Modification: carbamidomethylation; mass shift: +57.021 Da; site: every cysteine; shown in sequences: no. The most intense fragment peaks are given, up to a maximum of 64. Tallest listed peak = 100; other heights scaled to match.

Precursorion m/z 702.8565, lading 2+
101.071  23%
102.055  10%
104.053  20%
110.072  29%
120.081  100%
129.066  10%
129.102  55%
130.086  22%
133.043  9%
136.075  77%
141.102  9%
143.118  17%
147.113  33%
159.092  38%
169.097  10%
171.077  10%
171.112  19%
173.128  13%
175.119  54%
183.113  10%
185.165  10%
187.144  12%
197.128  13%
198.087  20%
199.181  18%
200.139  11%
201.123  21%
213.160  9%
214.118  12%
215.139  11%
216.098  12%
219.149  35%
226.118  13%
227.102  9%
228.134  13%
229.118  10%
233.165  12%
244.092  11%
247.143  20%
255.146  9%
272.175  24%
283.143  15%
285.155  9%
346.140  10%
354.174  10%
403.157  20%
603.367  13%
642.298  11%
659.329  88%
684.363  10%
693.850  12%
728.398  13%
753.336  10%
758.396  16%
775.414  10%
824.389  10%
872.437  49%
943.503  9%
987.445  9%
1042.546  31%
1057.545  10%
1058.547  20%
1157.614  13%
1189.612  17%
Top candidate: QSFGINVPQQMR (near certain)
Monoisotopic mass: 1403.6980 Da | Precursor mass error: +0.3 ppm | Share of listed intensity explained: 39% | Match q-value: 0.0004 | Residues whose order the peaks leave open: Q1-S2, G4-I5, P8-M11
Marked peaks:
101.071  23% <a1>
102.055  10% <none>
104.053  20% <imm M>
110.072  29% <none>
120.081  100% <imm F>
129.066  10% <none>
129.102  55% <none>
130.086  22% <none>
133.043  9% <none>
136.075  77% <none>
141.102  9% <none>
143.118  17% <none>
147.113  33% <none>
159.092  38% <none>
169.097  10% <none>
171.077  10% <none>
171.112  19% <none>
173.128  13% <none>
175.119  54% <y1>
183.113  10% <none>
185.165  10% <none>
187.144  12% <none>
197.128  13% <none>
198.087  20% <b2-H2O>
199.181  18% <none>
200.139  11% <none>
201.123  21% <none>
213.160  9% <none>
214.118  12% <none>
215.139  11% <none>
216.098  12% <b2>
219.149  35% <none>
226.118  13% <none>
227.102  9% <none>
228.134  13% <none>
229.118  10% <none>
233.165  12% <none>
244.092  11% <none>
247.143  20% <none>
255.146  9% <none>
272.175  24% <none>
283.143  15% <none>
285.155  9% <int GIN>
346.140  10% <b3-NH3>
354.174  10% <int PQQ>
403.157  20% <b4-NH3>
603.367  13% <none>
642.298  11% <y5-NH3>
659.329  88% <y5>
684.363  10% <none>
693.850  12% <p-H2O 2+>
728.398  13% <none>
753.336  10% <none>
758.396  16% <y6>
775.414  10% <none>
824.389  10% <none>
872.437  49% <y7>
943.503  9% <none>
987.445  9% <none>
1042.546  31% <y9>
1057.545  10% <none>
1058.547  20% <none>
1157.614  13% <none>
1189.612  17% <y10>

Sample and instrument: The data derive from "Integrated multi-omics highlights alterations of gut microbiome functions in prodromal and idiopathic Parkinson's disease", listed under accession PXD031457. Experimental condition: organism: human gut metagenome; material: feces. Digest: trypsin. Spectrometer: Q Exactive HF.